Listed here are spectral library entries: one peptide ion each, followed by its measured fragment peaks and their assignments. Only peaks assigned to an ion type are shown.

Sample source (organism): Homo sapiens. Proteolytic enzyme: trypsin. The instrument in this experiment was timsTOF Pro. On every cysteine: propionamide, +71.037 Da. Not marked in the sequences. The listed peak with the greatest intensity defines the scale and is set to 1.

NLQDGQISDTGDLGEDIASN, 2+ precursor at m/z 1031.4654
#1 291.130 = 0.136 [y3]
#2 429.175 = 0.161 [int(QDGQ)]
#3 471.223 = 0.116 [b4]
#4 528.241 = 0.097 [b5]
#5 638.289 = 0.102 [b6-H2O]
#6 639.273 = 0.085 [b6-NH3]
#7 648.290 = 0.101 [y6]
#8 656.299 = 0.599 [b6]
#9 705.307 = 0.415 [y7]
#10 741.393 = 0.085 [a7]
#11 752.355 = 0.221 [b7-NH3]
#12 769.385 = 1.000 [b7]
#13 800.388 = 0.114 [y8-H2O]
#14 801.358 = 0.168 [y8-NH3]
#15 818.383 = 0.140 [y8]
#16 856.419 = 0.214 [b8]
#17 916.381 = 0.097 [y9-NH3]
#18 933.414 = 0.136 [y9]
#19 971.444 = 0.361 [b9]
#20 990.428 = 0.234 [y10]
#21 1054.477 = 0.108 [b10-H2O]
#22 1072.490 = 0.193 [b10]
#23 1074.458 = 0.133 [y11-NH3]
#24 1091.493 = 0.176 [y11]
#25 1244.545 = 0.156 [b12]
#26 1293.542 = 0.179 [y13]
#27 1357.632 = 0.093 [b13]
#28 1406.616 = 0.114 [y14]
#29 1414.657 = 0.138 [b14]
#30 1543.678 = 0.132 [b15]
#31 1641.708 = 0.130 [b16-NH3]
#32 1658.702 = 0.179 [b16]
Match probability: 99%